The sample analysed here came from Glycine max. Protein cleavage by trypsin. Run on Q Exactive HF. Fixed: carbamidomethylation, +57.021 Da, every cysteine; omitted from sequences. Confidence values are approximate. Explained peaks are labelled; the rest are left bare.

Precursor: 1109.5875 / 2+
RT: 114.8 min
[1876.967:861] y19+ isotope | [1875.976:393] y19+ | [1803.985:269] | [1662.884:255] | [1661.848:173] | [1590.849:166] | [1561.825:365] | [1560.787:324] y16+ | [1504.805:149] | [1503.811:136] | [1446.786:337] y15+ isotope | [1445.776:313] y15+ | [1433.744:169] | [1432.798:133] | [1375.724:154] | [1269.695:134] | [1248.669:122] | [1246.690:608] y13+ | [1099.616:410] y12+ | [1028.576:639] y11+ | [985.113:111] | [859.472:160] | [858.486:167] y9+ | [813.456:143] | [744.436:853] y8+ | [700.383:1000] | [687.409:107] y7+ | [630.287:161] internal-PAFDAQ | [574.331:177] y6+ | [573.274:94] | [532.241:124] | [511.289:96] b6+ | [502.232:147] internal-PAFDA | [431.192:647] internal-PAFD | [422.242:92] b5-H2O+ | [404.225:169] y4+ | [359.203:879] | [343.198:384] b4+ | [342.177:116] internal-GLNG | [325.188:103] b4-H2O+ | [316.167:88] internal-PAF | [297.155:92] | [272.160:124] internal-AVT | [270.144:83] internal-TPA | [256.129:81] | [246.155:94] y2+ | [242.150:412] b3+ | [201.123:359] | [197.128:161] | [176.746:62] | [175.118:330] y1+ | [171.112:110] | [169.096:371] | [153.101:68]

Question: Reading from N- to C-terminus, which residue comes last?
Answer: R = arginine.

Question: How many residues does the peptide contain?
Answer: Number of residues: 23.

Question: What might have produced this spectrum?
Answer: AAVTPAFDAQFAGLNGLGISAAR
Assignment confidence: 0.99

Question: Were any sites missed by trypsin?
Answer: None were missed.

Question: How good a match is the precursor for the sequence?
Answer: The calculated m/z equals 1109.5844; accordingly, the error equals +2.8 ppm.

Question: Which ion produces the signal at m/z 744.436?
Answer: The peak at m/z 744.436 is the ion y8+, which here means the last 8 residues (GLGISAAR), charge 1+.

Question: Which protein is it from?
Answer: Germin-like protein (LOC100800387, I1MSB1), residues 66 to 88 (not unique: other genes encoding it, 1).